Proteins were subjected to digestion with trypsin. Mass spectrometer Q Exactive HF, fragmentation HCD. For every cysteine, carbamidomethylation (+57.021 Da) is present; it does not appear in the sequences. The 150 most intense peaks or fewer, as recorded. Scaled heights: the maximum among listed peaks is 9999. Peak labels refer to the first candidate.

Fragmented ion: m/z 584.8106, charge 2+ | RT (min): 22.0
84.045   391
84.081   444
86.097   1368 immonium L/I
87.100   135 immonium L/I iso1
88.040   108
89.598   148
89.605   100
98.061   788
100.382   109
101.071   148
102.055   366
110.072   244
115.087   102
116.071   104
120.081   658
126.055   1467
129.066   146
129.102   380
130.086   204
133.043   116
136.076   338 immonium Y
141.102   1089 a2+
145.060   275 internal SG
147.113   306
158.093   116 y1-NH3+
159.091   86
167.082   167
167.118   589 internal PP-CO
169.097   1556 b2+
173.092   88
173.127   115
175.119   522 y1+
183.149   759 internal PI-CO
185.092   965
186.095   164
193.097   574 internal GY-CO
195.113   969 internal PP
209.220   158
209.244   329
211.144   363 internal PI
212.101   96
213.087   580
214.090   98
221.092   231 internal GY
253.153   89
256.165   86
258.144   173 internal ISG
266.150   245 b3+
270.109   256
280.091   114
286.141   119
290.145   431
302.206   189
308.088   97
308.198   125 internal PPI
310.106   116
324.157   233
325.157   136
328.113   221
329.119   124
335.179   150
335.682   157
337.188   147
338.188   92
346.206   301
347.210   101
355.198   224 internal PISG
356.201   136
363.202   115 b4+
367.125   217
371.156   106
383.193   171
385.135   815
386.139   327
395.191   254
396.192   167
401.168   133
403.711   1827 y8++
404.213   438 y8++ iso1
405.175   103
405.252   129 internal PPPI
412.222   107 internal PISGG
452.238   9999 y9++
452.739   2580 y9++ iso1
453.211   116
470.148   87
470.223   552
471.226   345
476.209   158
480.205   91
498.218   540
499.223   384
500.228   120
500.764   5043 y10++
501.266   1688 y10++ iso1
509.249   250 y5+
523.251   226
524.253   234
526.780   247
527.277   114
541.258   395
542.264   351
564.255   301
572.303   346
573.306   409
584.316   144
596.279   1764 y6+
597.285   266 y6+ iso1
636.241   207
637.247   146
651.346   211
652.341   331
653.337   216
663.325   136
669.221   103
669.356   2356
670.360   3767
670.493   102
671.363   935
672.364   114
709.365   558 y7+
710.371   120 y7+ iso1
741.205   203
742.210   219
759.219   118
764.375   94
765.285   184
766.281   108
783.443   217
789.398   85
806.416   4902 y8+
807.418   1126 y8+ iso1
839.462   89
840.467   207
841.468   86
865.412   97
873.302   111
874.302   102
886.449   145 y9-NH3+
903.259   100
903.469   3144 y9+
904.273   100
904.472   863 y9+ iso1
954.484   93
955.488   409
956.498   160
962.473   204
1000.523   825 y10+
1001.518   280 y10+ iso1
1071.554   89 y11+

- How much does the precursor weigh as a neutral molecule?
  1167.607 Da, obtained as 2 × (m/z − 1.00728).

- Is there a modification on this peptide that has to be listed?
  Modifications to report: none.

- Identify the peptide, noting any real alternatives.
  {"PAPPPISGGGYR": 0.99}

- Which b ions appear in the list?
  b2, b3 and b4.

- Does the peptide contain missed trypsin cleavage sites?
  No.

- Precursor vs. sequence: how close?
  Theoretical m/z 584.8091; mass error +2.6 ppm.

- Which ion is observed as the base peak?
  The peak at m/z 452.238 is y9++: the last 9 residues (PPISGGGYR), charge 2+.